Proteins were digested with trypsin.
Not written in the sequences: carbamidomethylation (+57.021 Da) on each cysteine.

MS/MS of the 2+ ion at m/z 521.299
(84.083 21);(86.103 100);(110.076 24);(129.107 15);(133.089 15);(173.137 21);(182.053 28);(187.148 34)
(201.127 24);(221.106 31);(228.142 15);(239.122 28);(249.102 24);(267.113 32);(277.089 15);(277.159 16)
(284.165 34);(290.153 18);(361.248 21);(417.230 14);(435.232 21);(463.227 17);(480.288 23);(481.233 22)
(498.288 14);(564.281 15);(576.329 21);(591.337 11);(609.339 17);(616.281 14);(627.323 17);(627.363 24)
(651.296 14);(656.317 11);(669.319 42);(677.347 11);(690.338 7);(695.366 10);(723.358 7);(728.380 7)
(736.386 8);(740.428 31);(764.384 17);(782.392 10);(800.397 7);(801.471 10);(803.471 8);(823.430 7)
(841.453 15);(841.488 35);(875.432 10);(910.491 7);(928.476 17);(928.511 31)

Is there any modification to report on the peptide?
No, nothing to report.

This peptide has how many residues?
The peptide has 9 residues.

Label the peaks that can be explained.
y(3) at 361.248 | y(4) at 498.288 | y(5) at 627.363 | y(6) at 740.428 | y(7) at 841.488 | y(8) at 928.511 | b(2) at 201.127 | b(7) at 782.392 | y(4)-H2O at 480.288 | y(5)-H2O at 609.339 | y(8)-H2O at 910.491 | b(3)-H2O at 284.165 | b(7)-H2O at 764.384 | imm K-NH3 at 84.083

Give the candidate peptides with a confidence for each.
ISTLEHTLK
Assignment confidence: near certain, 99%
Other contenders: n/a